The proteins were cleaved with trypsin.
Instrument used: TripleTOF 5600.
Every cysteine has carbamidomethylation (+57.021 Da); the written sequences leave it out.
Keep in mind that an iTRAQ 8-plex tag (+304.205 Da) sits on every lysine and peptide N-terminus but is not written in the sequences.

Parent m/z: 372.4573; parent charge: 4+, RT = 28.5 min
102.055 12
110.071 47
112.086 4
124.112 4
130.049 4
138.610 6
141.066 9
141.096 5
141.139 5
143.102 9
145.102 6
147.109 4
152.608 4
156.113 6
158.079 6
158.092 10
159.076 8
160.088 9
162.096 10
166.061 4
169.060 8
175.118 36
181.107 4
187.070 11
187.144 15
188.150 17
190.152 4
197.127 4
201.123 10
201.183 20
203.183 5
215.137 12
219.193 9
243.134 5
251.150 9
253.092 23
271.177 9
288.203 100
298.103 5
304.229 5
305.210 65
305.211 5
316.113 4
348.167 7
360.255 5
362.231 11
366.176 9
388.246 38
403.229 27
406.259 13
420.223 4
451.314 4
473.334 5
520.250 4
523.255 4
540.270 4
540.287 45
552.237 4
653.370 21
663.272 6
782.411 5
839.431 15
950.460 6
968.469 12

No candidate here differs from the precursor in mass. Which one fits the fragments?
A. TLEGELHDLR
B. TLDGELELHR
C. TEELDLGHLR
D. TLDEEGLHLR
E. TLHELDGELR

Choose A, TLEGELHDLR. For the b and y ions, the match counts are 10 for A, 3 for B, 3 for C, 4 for D and 4 for E.

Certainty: 0.99
Ions assigned:
y2 288.203
immonium H 110.071
y4 540.287
y1 175.118
y3 403.229
int(HD) 253.092
y5 653.370
y7 839.431
b1 406.259
int(LE-28) 215.137
y8 968.469
immonium E 102.055
int(EG) 187.070
y1-17 158.092
int(LHD) 366.176
y2-17 271.177
int(LH) 251.150
int(EG-18) 169.060
int(EG-28) 159.076
y8-18 950.460
int(LE) 243.134
cleaved tag 305.211
int(EGE-18) 298.103
y6 782.411
int(EGE) 316.113
immonium R-17 112.086
y7^2 420.223
y4-17 523.255